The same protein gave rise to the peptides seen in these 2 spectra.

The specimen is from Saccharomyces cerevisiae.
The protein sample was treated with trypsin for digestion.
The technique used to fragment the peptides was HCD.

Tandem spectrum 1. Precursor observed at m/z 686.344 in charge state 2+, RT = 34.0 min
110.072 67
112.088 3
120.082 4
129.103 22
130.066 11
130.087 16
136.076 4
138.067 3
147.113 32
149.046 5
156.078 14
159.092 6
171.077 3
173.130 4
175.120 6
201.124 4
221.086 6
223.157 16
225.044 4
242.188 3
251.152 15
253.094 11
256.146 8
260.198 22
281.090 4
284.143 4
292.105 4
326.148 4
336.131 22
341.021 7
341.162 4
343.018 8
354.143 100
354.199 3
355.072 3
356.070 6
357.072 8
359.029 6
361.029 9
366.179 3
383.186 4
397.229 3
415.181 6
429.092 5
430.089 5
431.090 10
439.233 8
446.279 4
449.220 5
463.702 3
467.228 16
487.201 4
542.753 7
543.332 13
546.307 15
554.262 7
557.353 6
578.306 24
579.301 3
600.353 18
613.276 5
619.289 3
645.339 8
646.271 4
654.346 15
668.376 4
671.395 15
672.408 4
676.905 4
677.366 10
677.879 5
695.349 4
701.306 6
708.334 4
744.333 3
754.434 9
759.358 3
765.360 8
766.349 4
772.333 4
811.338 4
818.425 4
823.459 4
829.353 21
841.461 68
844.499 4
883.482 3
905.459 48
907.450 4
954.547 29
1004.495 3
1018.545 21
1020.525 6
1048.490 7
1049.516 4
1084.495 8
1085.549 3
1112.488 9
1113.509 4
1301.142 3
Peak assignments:
imm. H: 110.07
y1-18: 129.10
y1-17: 130.09
y1: 147.11
imm. W: 159.09
IS-28 internal: 173.13
IS internal: 201.12
HI-28 internal: 223.16
y2-18: 242.19
HI internal: 251.15
DH internal: 253.09
PW-28 internal: 256.15
y2: 260.20
PW internal: 284.14
a3: 326.15
b3-18: 336.13
GPW internal: 341.16
b3: 354.14
DHI internal: 366.18
PWL internal: 397.23
b8^2: 415.18
a4: 439.23
y3: 446.28
b4-18: 449.22
b4: 467.23
y4: 543.33
y10-64^2: 546.31
b5: 554.26
y10^2: 578.31
y5: 600.35
prec-64^2: 654.35
y6: 671.40
b7-64: 708.33
a7: 744.33
y7-64: 754.43
b8-64: 765.36
b7: 772.33
b8-18: 811.34
y7: 818.43
b8: 829.35
y8-64: 841.46
y8: 905.46
y9-64: 954.55
y9: 1018.55
b10-64: 1048.49
a10: 1084.50
b10: 1112.49
Sequence: TDHISM[+15.9949]AGPWLK
ID confidence: 0.99

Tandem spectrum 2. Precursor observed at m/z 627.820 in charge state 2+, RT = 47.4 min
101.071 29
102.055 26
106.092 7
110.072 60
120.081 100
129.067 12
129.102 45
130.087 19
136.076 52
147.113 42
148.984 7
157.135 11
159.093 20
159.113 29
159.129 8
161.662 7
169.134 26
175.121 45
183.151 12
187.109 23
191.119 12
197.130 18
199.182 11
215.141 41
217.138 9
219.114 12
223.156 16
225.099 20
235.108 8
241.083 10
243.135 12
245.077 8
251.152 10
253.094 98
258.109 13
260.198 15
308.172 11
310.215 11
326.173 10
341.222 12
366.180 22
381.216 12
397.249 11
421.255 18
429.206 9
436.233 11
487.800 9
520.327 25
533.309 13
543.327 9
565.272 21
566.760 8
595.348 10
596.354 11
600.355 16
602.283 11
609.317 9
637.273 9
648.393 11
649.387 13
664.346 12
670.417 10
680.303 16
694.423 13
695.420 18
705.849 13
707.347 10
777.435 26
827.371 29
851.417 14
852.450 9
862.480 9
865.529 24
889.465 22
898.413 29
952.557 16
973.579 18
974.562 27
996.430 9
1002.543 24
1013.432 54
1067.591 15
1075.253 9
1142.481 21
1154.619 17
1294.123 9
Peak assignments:
imm. H: 110.07
y1-18: 129.10
y1-17: 130.09
y1: 147.11
imm. W: 159.09
a2: 225.10
b2: 253.09
y2: 260.20
b3: 366.18
y8-18^2: 436.23
y4: 543.33
y5: 600.36
b6-18: 637.27
y8: 889.47
y9: 1002.54
Sequence: DHISMAGPWLK
ID confidence: 0.99

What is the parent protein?
Aconitate hydratase, mitochondrial (ACO1, P19414).

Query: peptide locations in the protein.
TDHISMAGPWLK (591-602), DHISMAGPWLK (592-602).

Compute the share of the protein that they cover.
Coverage: 12 of 778 residues, 2%.